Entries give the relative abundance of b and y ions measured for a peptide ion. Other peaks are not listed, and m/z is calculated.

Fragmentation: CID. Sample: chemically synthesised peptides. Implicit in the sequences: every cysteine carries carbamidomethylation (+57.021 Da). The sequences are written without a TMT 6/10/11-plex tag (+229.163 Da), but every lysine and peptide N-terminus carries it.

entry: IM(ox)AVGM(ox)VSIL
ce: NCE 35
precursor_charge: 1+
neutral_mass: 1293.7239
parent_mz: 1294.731
masses: [490.290,561.327,660.395,717.417,734.412,805.449,864.452,952.484,963.521,1050.552,1163.637]
heights: [60,90,270,90,10,10,220,80,490,350,999]
label: ["b2","b3","b4","b5","y7","y8","b6","y9","b7","b8","b9"]

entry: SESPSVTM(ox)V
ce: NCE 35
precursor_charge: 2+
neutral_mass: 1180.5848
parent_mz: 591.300
masses: [265.122,366.169,446.245,465.238,533.277,552.270,649.323,717.362,736.355,816.430,917.478]
heights: [182,681,45,68,568,68,204,91,45,999,386]
label: ["y2","y3","b2","y4","b3","y5","y6","b5","y7","b6","b7"]

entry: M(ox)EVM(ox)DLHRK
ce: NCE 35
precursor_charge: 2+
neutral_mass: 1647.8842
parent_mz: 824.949
masses: [376.276,669.436,752.352,782.520,867.379,1273.623]
heights: [333,333,166,999,333,166]
label: ["y1","y3","b4","y4","b5","b8"]

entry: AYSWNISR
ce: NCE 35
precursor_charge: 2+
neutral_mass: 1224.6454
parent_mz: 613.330
masses: [175.119,245.143,262.151,301.207,375.235,463.230,464.271,489.278,551.303,675.357,737.382,762.389,851.425,925.453,964.509,1051.541]
heights: [80,170,50,440,60,40,340,90,390,170,260,400,999,689,619,569]
label: ["y1","y4 2+","y2","b1","y3","y7 2+","b2","y4","b3","y5","b4","y6","b5","y7","b6","b7"]

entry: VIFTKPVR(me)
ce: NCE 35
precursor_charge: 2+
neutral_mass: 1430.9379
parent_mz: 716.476
masses: [329.239,371.760,385.256,422.284,442.323,495.819,524.352,552.361,572.878,589.391,622.413,690.439,742.514,843.561,990.630,1047.697,1103.714,1144.749,1243.818]
heights: [669,20,160,30,400,40,340,180,30,240,310,140,150,330,719,320,999,30,320]
label: ["b1","y4 2+","y3","y5 2+","b2","y6 2+","b5 2+","y7 2+","b6 2+","b3","b7 2+","b4","y4","y5","y6","b5","y7","b6","b7"]

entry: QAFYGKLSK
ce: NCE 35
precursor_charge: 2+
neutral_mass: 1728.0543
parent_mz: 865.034
masses: [358.229,376.276,429.266,463.308,467.328,495.839,576.392,577.371,633.884,650.905,677.400,686.424,739.398,796.419,933.650,990.671,1153.734,1266.761,1300.803,1353.793,1371.840]
heights: [480,260,380,340,30,60,809,440,170,190,170,440,400,170,130,829,999,300,460,200,689]
label: ["b1","y1","b2","y2","y4 2+","y5 2+","y3","y6 2+","b7 2+","y7 2+","b8 2+","y8 2+","b4","b5","y4","y5","y6","b7","y7","b8","y8"]

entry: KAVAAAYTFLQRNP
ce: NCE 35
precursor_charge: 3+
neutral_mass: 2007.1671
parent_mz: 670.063
masses: [230.114,294.218,329.736,379.270,386.215,414.789,450.308,485.826,514.273,519.772,555.291,567.358,587.428,590.809,617.882,626.328,627.357,658.465,691.416,747.958,757.534,774.426,811.987,828.571,875.473,890.038,899.608,947.059,970.645,1038.537,1109.574,1133.708,1180.611,1251.648]
heights: [114,68,227,477,91,500,659,999,159,23,114,363,114,45,568,431,409,159,227,114,91,272,159,68,295,295,68,182,91,182,114,23,114,91]
label: ["y2","b1 2+","b2 2+","b3 2+","y3","b4 2+","b5 2+","b6 2+","y4","y8 2+","y9 2+","b7 2+","b1","y10 2+","b8 2+","y11 2+","y5","b2","b9 2+","b10 2+","b3","y6","b11 2+","b4","y7","b12 2+","b5","b13 2+","b6","y8","y9","b7","y10","y11"]

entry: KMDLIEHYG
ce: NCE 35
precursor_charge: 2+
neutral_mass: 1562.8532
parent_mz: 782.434
masses: [376.162,473.793,505.204,530.335,587.428,594.857,618.288,663.386,718.469,731.372,744.918,833.496,946.580,977.440,1059.664,1188.706]
heights: [70,30,30,90,30,529,10,999,20,320,370,260,70,10,140,290]
label: ["y3","b4 2+","y4","b5 2+","b1","b6 2+","y5","b7 2+","b2","y6","b8 2+","b3","b4","y8","b5","b6"]

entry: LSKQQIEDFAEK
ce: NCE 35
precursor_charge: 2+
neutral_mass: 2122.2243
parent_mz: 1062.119
masses: [343.254,376.276,430.286,505.318,576.355,578.876,643.398,700.911,723.424,774.445,787.544,809.964,838.451,847.480,874.485,890.996,915.603,967.493,1043.661,1080.578,1156.745,1208.636,1285.788,1336.695,1400.815,1547.883,1618.921,1693.953,1747.963,1780.984]
heights: [30,190,10,100,80,10,10,170,969,40,100,70,210,60,110,260,130,130,140,90,130,60,210,80,999,120,100,40,220,90]
label: ["b1","y1","b2","y2","y3","b6 2+","b7 2+","b8 2+","y4","b9 2+","b3","b10 2+","y5","y10 2+","b11 2+","y11 2+","b4","y6","b5","y7","b6","y8","b7","y9","b8","b9","b10","y10","b11","y11"]

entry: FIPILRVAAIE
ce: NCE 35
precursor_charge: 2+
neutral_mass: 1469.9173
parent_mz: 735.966
masses: [377.239,485.326,490.323,491.308,534.860,547.850,570.379,587.375,605.897,658.388,662.439,700.460,771.472,813.544,884.556,981.609,1094.693,1139.750,1210.787]
heights: [420,100,390,80,30,10,60,20,430,50,619,150,20,50,40,999,210,10,50]
label: ["b1","b6 2+","b2","y9 2+","b7 2+","y10 2+","b8 2+","b3","b9 2+","y6","b10 2+","b4","y7","b5","y8","y9","y10","b8","b9"]